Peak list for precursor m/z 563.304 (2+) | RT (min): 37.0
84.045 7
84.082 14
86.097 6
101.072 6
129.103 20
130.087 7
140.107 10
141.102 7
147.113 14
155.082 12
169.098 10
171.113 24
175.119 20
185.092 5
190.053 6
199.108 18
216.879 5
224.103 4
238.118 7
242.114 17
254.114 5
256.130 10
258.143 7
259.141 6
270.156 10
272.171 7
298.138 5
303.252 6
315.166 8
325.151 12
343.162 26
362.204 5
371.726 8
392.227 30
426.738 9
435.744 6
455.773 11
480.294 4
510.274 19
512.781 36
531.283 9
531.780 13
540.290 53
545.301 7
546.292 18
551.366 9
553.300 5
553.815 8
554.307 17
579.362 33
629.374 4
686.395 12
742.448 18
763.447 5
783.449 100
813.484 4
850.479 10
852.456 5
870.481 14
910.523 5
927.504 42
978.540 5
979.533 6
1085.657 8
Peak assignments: 175.119 = y1; 629.374 = y5; 686.395 = y6; 783.449 = y7; 392.227 = y7++; 870.481 = y8; 435.744 = y8++; 927.504 = y9; 512.781 = y10++; 199.108 = b2; 256.130 = b3; 343.162 = b4; 426.738 = y8-H2O++; 238.118 = b3-H2O; 325.151 = b4-H2O; 171.113 = a2; 315.166 = a4; 155.082 = internal PG; 185.092 = internal SP; 224.103 = internal PGS-H2O; 242.114 = internal PGS; 84.045 = Imm-Q-NH3; 86.097 = Imm-L/I; 101.072 = Imm-Q
Proposed sequence: TPGSPGNLQVR, almost certain
Chemical formula: C47H80N16O16; Calculated mass: 1124.5938 Da; Share of listed intensity explained: 51%; Cleavages seen: 7 of 10; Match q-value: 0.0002; Taxon: Homo sapiens

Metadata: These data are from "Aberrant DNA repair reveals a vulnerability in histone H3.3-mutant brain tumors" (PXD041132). Sample species: Homo sapiens. The sample was digested using trypsin. Which instrument and fragmentation? Q Exactive HF and HCD.